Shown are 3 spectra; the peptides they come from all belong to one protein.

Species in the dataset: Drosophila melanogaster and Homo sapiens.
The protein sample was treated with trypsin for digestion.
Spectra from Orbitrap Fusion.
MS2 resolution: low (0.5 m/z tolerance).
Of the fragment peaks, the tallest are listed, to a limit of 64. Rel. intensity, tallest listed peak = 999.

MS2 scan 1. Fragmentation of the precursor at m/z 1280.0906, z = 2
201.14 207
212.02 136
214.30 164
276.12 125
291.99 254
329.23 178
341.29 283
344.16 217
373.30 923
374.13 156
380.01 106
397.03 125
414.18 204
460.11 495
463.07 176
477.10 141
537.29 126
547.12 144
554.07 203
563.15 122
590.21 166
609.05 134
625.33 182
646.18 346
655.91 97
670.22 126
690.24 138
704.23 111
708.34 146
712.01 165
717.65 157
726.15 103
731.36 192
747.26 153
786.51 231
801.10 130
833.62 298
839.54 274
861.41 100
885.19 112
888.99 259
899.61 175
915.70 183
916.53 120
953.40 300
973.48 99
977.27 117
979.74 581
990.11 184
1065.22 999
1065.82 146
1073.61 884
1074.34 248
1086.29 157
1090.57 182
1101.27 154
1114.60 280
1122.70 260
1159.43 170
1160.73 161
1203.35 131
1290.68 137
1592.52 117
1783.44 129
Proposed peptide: TVVNPNNNNTSNSNNNNTSVSPTR
Reliability: firm
Annotated peaks:
276.12,y2 +TR
373.30,y3 +P
460.11,y4 +S
646.18,y6 +SV
747.26,y7 +T
861.41,y8 +N
1203.35,y11 +NNN
1290.68,y12 +S
1592.52,y15 +TSN
1073.61,y20++
201.14,b2 +TV
414.18,b4 +VN
625.33,b6 +PN
397.03,b4-NH3
374.13,y3 13C

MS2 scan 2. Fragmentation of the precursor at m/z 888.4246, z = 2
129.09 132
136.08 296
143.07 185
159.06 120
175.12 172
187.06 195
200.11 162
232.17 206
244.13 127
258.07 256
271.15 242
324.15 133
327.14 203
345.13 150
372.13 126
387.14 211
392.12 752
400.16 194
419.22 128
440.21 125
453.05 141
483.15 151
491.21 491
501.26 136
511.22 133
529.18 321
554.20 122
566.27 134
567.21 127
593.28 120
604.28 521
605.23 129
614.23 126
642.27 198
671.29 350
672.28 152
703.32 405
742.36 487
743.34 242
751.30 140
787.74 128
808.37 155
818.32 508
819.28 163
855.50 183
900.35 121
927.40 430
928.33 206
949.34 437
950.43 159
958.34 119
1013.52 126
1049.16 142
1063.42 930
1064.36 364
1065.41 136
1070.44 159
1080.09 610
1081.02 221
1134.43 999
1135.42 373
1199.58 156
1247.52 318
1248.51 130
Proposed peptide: AAQEELANMDVLVC[+57.0215]GR
Reliability: firm
Annotated peaks:
175.12,y1 +R
232.17,y2 +G
392.12,y3 +C[+57.0215]
491.21,y4 +V
604.28,y5 +L
703.32,y6 +V
818.32,y7 +D
949.34,y8 +M
1063.42,y9 +N
1134.43,y10 +A
1247.52,y11 +L
143.07,b2 +AA
271.15,b3 +Q
400.16,b4 +E
529.18,b5 +E
642.27,b6 +L
958.34,b9 +ANM
511.22,b5-H2O
372.13,a4
501.26,a5
614.23,a6
605.23,y5 13C
819.28,y7 13C
950.43,y8 13C
1064.36,y9 13C
1135.42,y10 13C
1248.51,y11 13C

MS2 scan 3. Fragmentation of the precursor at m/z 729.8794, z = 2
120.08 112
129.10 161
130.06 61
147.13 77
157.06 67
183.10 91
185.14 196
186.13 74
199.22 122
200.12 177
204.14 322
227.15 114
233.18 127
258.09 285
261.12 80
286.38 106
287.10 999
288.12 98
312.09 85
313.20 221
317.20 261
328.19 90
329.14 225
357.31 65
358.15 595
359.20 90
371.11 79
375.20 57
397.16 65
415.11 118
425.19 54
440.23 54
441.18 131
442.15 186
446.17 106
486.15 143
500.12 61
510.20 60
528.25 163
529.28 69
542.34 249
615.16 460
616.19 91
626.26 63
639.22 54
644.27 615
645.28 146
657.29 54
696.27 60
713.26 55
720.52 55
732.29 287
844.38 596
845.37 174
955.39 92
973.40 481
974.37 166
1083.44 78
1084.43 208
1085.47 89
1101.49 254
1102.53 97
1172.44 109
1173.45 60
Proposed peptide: [+42.0106]-MLAQEISPTEIGK
Reliability: firm
Annotated peaks:
147.13,y1 +K
204.14,y2 +G
317.20,y3 +I
446.17,y4 +E
644.27,y6 +PT
844.38,y8 +IS
973.40,y9 +E
1101.49,y10 +Q
1172.44,y11 +A
287.10,b2 +[+42.0106]-ML
358.15,b3 +A
486.15,b4 +Q
615.16,b5 +E
129.10,y1-H2O
626.26,y6-H2O
713.26,y7-H2O
357.31,y7-H2O++
955.39,y9-H2O
1083.44,y10-H2O
1084.43,y10-NH3
542.34,y10-H2O++
359.20,b3 13C
616.19,b5 13C
645.28,y6 13C
845.37,y8 13C
974.37,y9 13C
1085.47,y10-NH3 13C
1102.53,y10 13C
1173.45,y11 13C

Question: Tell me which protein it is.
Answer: SD06626p (Chro, Q8T9D1, Drosophila melanogaster).

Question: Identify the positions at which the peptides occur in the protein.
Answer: MLAQEISPTEIGK (1-13), AAQEELANMDVLVCGR (20-35), TVVNPNNNNTSNSNNNNTSVSPTR (138-161).

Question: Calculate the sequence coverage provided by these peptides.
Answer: 53 of 926 residues covered (6%).